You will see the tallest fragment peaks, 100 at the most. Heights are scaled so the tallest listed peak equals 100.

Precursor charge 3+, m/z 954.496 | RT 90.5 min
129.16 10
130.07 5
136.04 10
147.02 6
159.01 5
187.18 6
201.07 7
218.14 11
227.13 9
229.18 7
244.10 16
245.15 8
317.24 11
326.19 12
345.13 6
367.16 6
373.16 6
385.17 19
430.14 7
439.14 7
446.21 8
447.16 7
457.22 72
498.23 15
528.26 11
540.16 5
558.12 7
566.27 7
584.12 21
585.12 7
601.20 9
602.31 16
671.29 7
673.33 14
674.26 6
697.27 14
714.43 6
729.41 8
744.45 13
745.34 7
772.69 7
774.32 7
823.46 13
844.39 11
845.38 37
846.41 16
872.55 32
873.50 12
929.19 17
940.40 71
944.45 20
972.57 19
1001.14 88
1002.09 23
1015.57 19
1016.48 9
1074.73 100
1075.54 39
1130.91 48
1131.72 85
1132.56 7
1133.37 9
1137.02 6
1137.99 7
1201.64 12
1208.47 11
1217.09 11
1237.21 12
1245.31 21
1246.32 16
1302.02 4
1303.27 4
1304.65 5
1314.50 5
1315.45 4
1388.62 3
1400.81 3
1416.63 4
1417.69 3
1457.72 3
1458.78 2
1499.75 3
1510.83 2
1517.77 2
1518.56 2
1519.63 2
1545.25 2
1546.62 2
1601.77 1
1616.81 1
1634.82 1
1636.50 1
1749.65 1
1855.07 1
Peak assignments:
mz,ion
147.02,y1
218.14,y2
317.24,y3
159.01,y3(2+)
446.21,y4
602.31,y6
673.33,y7
744.45,y8
845.38,y9
944.45,y10
1015.57,y11
1201.64,y13
872.55,y18(2+)
929.19,y19(2+)
972.57,y20(2+)
1001.14,y21(2+)
1074.73,y22(2+)
1217.09,y24(2+)
1245.31,y25(2+)
244.10,b3
373.16,b4
430.14,b5
601.20,b6
714.43,b7
774.32,b15(2+)
1208.47,b25(2+)
201.07,y2-17
528.26,y5-17
584.12,b6-17
697.27,b7-17
345.13,a4
129.16,b2 or y1-18
844.39,b8-17 or y17(2+)
1130.91,b23(2+) or y23(2+)
585.12,b6-17 M+1
674.26,y7 M+1
745.34,y8 M+1
846.41,y9 M+1
1016.48,y11 M+1
Ranking:
- AGDEGK(carb)LFGSIGTRDIADAVTAAGVEVAK (0.90)
Modifications: carbamylation on K6
Chemical formula: C122H201N35O44
Bond coverage: 21 of 28
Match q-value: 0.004
Precursor neutral mass: 2860.466 Da

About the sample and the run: The protease here was trypsin. Instrument and fragmentation method: Orbitrap Fusion, HCD. MS2 resolution: low (0.5 m/z tolerance).